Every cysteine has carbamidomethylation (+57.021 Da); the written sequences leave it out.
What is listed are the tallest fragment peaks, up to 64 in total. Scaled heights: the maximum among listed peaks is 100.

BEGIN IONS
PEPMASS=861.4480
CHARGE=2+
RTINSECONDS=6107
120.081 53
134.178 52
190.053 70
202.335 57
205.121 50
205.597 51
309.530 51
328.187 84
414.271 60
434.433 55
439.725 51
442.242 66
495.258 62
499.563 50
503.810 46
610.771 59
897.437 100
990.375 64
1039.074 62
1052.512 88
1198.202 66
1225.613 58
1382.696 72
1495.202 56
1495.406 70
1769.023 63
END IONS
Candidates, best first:
1) VLDVATAAAVNMAGQYK (prob. 60%)
2) something unlisted (prob. 40%)
Peaks accounted for: 1052.512: y10, 328.187: b3, 495.258: y4

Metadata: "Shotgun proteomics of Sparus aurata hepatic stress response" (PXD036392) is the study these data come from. Species of origin: Sparus aurata. For digestion, trypsin was used. Acquired on Q Exactive.